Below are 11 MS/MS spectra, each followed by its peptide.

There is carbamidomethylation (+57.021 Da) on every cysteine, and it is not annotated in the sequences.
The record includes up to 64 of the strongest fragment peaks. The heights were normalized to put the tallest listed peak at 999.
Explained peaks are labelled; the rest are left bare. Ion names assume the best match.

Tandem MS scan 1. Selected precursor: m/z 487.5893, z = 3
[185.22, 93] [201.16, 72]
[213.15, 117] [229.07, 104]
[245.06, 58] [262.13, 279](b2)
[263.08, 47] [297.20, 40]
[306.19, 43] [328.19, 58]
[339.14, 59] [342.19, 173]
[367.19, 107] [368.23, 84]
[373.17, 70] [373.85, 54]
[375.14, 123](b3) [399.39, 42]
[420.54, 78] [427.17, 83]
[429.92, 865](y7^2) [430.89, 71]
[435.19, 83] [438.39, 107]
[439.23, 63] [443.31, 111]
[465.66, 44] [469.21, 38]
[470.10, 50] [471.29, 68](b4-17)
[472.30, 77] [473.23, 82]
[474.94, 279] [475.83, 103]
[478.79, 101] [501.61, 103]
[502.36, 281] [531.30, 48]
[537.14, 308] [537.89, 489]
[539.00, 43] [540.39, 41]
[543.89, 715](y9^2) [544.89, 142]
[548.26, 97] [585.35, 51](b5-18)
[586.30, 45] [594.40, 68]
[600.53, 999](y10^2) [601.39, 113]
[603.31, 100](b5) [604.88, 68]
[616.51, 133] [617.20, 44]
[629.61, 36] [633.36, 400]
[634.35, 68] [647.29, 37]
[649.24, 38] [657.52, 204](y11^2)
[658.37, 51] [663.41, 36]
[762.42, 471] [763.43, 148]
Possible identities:
  FNILDPDLEKEK	high
Error: -6.7 ppm
Share of listed intensity explained: 37%
Species: Chlamydomonas reinhardtii
Neutral mass: 1459.746 Da

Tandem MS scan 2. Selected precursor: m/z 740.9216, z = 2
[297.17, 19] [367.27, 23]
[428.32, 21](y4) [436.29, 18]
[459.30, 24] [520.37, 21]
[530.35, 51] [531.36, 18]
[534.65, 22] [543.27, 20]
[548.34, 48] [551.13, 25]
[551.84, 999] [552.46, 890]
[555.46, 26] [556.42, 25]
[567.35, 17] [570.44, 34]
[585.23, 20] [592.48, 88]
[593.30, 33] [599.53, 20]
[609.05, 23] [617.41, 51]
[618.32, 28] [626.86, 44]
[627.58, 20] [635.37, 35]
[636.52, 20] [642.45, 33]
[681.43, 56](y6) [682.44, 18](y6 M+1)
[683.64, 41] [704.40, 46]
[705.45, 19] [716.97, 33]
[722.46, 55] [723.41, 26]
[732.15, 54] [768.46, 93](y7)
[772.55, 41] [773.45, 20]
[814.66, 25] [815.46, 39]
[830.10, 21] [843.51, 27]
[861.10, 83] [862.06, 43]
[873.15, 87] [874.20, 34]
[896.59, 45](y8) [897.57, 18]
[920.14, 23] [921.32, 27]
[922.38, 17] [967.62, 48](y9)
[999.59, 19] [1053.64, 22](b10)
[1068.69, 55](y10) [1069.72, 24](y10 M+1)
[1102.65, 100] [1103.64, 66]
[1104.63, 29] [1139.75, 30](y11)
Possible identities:
  DLLATAQSPRPALK	high
Error: -8.3 ppm
Share of listed intensity explained: 10%
Neutral mass: 1479.829 Da

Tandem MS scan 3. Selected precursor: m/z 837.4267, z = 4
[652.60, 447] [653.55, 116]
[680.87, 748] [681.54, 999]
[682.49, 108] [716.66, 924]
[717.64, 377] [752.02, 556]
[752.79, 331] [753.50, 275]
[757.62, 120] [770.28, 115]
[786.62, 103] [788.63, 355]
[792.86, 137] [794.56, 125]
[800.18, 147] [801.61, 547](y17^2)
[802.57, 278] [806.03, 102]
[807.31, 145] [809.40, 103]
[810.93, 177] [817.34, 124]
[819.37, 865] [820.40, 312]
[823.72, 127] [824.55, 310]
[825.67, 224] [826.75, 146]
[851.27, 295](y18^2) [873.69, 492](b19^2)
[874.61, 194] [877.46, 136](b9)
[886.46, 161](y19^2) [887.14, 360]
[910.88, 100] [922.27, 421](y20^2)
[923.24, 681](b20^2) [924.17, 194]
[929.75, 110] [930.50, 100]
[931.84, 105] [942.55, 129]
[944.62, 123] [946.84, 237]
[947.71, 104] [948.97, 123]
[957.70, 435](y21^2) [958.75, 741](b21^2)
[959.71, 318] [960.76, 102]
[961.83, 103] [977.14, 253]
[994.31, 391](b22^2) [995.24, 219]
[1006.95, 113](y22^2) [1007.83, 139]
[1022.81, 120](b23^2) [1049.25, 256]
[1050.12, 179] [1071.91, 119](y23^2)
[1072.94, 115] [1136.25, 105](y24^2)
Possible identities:
  VAINYASSAGAAEEVAAAVVAAGGEAM(+15.99)VVGANVGKR	high
Error: -6.3 ppm
Share of listed intensity explained: 28%
Species: Chlamydomonas reinhardtii
Neutral mass: 3345.678 Da

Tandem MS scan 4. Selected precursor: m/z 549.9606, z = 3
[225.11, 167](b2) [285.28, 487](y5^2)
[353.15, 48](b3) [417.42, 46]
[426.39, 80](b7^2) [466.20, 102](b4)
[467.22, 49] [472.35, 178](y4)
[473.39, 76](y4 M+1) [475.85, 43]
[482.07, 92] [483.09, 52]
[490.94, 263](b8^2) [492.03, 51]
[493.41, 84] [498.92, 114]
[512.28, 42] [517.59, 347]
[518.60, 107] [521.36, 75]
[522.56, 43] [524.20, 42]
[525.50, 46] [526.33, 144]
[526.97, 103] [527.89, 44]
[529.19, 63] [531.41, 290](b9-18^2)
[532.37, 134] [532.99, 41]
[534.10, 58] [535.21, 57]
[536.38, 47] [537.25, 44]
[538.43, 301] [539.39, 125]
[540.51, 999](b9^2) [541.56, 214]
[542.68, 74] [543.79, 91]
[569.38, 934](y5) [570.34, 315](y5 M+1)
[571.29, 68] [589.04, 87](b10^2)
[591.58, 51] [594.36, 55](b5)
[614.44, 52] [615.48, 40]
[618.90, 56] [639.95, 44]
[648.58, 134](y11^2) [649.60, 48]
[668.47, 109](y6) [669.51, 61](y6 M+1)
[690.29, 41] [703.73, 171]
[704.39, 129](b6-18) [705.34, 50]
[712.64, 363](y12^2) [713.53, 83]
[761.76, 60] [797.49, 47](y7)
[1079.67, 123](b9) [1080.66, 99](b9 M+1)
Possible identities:
  SHQLKQEEVPPTVR	very high
Error: -8.5 ppm
Share of listed intensity explained: 59%
Neutral mass: 1646.860 Da

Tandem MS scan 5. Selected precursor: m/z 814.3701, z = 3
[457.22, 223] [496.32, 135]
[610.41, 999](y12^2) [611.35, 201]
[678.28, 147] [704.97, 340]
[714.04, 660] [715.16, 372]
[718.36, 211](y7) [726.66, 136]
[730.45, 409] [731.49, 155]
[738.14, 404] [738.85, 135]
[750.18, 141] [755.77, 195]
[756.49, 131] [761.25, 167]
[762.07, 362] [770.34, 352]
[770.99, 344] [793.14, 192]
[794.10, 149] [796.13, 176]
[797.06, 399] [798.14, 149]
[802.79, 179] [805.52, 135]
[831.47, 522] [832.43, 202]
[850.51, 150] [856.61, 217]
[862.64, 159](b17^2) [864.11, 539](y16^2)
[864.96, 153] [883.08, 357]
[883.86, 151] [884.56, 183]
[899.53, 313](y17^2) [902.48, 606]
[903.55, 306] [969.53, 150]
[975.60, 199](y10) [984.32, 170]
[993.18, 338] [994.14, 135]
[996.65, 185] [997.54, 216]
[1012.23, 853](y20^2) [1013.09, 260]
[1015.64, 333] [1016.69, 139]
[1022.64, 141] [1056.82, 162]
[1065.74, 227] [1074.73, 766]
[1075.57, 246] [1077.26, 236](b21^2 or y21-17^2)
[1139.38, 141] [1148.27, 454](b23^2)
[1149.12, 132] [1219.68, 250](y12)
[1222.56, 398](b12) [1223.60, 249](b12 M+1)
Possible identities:
  VGDFPGAASCM(+15.99)LPM(+15.99)GVTSENVAAK	high
Error: -7.7 ppm
Share of listed intensity explained: 27%
Species: Chlamydomonas reinhardtii
Neutral mass: 2440.088 Da

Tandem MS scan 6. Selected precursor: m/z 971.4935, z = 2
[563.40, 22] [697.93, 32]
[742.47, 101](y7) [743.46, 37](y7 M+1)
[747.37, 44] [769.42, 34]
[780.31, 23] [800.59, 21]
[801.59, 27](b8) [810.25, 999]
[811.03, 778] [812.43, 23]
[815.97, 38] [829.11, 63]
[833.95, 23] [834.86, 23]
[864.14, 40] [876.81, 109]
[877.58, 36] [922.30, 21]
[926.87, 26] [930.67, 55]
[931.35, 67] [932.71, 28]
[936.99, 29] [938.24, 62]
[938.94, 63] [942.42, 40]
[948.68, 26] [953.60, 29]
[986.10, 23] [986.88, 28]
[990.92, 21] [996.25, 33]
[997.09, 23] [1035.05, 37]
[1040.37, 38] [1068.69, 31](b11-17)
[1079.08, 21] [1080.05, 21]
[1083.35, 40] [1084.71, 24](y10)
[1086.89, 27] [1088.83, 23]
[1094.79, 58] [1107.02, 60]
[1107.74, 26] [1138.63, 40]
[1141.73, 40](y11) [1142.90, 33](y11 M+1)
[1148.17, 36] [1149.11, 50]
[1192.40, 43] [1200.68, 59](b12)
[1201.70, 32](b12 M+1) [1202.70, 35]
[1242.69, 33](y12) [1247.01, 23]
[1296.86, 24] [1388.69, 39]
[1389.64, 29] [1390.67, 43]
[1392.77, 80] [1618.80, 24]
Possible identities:
  VGADLMLTGLNDPSPDAKK	high
Error: -7.9 ppm
Share of listed intensity explained: 10%
Species: Chlamydomonas reinhardtii
Neutral mass: 1940.972 Da

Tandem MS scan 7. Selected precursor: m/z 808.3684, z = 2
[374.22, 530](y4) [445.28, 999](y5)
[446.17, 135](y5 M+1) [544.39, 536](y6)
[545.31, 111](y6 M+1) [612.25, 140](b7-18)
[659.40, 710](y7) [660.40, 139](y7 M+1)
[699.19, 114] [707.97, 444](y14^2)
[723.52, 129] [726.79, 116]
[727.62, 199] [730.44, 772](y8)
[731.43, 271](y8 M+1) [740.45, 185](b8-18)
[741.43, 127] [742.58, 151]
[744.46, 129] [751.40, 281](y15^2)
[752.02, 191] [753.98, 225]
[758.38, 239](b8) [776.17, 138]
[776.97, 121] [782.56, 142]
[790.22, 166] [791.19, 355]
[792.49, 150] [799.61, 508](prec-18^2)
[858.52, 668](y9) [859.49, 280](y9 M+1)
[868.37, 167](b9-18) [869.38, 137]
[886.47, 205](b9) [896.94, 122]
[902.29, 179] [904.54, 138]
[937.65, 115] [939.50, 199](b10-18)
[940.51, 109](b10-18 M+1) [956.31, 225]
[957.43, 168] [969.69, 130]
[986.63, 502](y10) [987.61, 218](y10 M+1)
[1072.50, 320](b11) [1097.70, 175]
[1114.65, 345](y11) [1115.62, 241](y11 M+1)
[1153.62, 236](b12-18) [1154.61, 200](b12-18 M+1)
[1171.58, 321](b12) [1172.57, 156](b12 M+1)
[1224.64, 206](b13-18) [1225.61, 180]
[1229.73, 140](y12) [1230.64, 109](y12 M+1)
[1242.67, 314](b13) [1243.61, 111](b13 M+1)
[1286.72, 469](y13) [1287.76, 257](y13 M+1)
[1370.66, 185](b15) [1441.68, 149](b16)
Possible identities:
  GGSQGDQQQADVAGAAR	very high
Error: -7.7 ppm
Share of listed intensity explained: 75%
Species: Chlamydomonas reinhardtii
Neutral mass: 1614.722 Da

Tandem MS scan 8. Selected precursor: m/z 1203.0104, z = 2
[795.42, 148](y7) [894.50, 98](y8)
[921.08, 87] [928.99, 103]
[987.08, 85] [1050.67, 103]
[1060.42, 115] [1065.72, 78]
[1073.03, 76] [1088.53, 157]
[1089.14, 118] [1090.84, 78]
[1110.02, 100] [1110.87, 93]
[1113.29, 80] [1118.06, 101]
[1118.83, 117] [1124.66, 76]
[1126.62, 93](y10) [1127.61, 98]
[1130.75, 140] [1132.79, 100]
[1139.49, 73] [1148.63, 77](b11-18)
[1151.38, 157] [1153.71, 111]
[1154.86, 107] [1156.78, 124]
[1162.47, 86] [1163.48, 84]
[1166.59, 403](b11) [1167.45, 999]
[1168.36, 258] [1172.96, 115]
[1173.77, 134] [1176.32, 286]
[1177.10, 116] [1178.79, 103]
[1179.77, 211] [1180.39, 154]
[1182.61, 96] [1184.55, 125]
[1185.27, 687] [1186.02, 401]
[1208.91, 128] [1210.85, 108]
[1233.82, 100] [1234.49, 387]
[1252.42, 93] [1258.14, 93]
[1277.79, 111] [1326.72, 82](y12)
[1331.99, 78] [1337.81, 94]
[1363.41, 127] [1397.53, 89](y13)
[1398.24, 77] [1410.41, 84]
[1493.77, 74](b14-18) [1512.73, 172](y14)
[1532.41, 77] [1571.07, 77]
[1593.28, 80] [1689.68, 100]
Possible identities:
  CTDQSTSIDASLTMVMGDDMVK	high
Error: -8.5 ppm
Share of listed intensity explained: 13%
Species: Chlamydomonas reinhardtii
Neutral mass: 2404.006 Da

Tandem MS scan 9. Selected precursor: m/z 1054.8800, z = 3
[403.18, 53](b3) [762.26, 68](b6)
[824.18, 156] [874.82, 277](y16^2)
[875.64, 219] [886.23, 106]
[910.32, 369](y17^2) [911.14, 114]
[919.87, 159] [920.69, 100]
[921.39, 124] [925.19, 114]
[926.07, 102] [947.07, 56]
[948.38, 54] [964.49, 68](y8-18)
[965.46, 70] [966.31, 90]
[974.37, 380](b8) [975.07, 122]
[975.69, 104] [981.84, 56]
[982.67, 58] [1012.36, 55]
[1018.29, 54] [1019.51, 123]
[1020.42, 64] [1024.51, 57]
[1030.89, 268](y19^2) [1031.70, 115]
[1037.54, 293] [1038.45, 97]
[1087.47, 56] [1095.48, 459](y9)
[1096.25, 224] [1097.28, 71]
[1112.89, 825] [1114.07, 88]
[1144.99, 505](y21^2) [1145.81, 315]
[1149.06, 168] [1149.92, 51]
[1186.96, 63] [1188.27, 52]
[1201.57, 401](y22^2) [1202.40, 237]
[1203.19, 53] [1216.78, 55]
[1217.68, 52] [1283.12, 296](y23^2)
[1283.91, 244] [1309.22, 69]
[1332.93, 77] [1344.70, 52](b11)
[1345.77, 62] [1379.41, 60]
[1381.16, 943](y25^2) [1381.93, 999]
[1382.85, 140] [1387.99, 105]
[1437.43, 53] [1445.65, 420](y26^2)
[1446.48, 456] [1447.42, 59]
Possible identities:
  LCEPVYLVEIQAPEQALGGIYSTLNTKR	high
Error: -7.9 ppm
Share of listed intensity explained: 38%
Species: Chlamydomonas reinhardtii
Neutral mass: 3161.618 Da

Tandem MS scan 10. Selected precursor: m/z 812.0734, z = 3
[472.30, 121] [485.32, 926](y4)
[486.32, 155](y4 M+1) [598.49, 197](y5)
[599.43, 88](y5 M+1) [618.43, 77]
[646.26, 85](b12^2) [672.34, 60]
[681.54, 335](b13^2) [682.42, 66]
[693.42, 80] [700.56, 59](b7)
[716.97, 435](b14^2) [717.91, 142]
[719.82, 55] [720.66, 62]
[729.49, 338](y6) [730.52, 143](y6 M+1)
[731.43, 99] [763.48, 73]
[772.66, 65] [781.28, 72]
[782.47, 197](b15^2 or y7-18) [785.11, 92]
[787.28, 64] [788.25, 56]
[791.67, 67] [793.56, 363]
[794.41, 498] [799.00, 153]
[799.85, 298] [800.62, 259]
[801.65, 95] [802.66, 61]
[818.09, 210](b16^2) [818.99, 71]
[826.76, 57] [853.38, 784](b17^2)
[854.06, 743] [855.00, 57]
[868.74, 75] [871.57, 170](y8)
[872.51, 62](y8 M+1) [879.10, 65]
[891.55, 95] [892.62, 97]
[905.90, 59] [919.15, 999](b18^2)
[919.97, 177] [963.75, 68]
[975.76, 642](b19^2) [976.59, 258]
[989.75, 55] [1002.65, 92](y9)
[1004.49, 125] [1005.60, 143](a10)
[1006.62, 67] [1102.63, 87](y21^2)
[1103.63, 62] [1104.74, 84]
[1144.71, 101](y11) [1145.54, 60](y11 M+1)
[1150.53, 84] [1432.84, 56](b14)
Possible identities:
  VMGLGELDAFEQAAMAAMLPQLK	high
Error: -5.0 ppm
Share of listed intensity explained: 55%
Species: Chlamydomonas reinhardtii
Neutral mass: 2433.198 Da

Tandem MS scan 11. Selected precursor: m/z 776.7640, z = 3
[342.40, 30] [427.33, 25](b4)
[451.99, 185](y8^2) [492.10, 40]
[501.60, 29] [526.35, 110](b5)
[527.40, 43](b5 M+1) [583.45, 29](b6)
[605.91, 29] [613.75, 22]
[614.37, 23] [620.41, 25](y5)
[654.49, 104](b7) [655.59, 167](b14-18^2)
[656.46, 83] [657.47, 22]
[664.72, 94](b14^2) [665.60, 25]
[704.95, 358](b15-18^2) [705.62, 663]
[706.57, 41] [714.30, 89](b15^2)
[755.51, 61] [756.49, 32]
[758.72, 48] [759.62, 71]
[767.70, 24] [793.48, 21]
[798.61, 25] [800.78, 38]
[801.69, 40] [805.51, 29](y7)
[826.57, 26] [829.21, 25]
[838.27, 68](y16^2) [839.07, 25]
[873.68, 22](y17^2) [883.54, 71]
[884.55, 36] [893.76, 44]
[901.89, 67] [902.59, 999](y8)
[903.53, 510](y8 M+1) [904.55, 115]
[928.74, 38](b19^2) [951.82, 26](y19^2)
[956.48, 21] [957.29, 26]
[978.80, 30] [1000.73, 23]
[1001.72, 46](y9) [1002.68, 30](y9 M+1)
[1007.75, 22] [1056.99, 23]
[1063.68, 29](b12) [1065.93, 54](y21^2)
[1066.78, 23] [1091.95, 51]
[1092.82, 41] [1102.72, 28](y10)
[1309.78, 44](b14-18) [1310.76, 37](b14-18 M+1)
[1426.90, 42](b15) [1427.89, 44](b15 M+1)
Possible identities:
  VVIDVGAPLAAGYTVPGQFVQVK	very high
Error: -8.0 ppm
Share of listed intensity explained: 62%
Species: Chlamydomonas reinhardtii
Neutral mass: 2327.270 Da

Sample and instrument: Sampled organism(s): Chlamydomonas reinhardtii. Co-fractionation mass spectrometry (CF-MS) of Chlamydomonas reinhardtii native protein extracts, used to find conserved plant protein complexes. Whole-organism extract of strain UTEX 90 was separated by size exclusion and by ion exchange chromatography. An attempted nuclear extract of the cell-wall-less strain UTEX 2337 was separated by size exclusion. Each fraction was analysed by LC-MS/MS. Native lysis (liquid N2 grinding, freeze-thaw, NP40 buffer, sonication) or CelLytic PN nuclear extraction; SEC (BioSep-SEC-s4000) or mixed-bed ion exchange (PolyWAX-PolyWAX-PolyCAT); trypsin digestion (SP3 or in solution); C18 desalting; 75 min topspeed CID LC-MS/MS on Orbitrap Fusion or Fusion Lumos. The digestion used trypsin. Fragments were measured at unit resolution, so match them within 0.5 m/z.